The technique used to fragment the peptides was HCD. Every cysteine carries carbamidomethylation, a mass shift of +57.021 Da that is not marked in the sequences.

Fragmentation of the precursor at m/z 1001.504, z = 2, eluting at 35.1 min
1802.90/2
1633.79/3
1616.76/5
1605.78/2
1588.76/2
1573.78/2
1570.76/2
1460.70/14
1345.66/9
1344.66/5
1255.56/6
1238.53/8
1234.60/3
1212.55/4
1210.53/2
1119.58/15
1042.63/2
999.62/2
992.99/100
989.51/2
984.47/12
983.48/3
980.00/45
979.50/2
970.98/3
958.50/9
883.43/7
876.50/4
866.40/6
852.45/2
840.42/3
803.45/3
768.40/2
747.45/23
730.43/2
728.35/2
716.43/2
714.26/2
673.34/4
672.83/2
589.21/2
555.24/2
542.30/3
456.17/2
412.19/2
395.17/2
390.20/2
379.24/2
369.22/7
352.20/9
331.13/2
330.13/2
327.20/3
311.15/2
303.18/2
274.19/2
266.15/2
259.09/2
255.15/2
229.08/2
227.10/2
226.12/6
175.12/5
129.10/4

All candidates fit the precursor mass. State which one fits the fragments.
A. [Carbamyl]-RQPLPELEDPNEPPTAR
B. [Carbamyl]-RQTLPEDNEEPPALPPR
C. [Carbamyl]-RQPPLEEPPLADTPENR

B = [Carbamyl]-RQTLPEDNEEPPALPPR. Count of matched b and y ions: 2 for A, 14 for B and 2 for C.

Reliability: near certain
Fragment annotation:
992.99: p-NH3^2
747.45: y(7)
1119.58: y(10)
1460.70: y(13)
352.20: y(3)-NH3
1238.53: b(10)-NH3
369.22: y(3)
883.43: b(7)
866.40: b(7)-NH3
1255.56: b(10)
1616.76: b(14)-NH3
175.12: y(1)
876.50: y(8)
542.30: b(4)
1633.79: b(14)
1234.60: y(11)
1802.90: y(16)
412.19: b(3)-NH3
379.24: internal-PPAL
714.26: internal-PEDNEE
266.15: internal-PPA
1573.78: y(14)
1605.78: a(14)
311.15: b(2)-NH3
456.17: internal-PEDN
227.10: internal-PE
255.15: y(2)-NH3
555.24: b(9)-NH3^2
768.40: b(6)
259.09: internal-EE
730.43: y(7)-NH3